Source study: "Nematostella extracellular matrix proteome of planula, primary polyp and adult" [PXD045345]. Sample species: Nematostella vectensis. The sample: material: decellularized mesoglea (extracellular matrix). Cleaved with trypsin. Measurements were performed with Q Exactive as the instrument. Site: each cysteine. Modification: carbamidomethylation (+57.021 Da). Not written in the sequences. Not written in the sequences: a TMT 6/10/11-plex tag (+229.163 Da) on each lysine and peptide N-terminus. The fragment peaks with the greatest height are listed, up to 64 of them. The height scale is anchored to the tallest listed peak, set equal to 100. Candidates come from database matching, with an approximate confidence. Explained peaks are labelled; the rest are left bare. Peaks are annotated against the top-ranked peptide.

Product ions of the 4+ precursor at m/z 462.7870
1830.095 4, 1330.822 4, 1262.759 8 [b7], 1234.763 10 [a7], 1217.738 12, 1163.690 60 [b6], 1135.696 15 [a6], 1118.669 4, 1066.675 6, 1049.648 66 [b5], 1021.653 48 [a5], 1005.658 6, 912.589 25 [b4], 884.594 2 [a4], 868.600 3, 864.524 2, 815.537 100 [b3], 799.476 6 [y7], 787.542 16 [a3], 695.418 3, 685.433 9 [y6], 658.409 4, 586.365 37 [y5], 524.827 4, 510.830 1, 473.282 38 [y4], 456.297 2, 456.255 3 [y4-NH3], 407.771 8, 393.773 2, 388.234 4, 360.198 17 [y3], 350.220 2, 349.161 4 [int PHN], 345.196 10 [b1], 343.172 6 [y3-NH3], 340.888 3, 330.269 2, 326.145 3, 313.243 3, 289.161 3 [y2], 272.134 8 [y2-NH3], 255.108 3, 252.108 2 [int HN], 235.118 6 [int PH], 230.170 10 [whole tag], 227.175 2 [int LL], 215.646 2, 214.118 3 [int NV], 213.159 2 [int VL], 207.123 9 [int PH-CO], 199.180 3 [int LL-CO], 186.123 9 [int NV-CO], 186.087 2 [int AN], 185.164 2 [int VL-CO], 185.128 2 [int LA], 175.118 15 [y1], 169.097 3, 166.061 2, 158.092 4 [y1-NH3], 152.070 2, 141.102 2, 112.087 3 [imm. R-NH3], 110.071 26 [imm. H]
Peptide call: DLKPHNVLLANR
Estimated confidence: 99%
Monoisotopic mass: 1847.1147 Da | Error: +2.3 ppm | Share of listed intensity explained: 86% | Source protein: Peripheral plasma membrane protein CASK (NEMVEDRAFT_v1g209174, A7SAA1)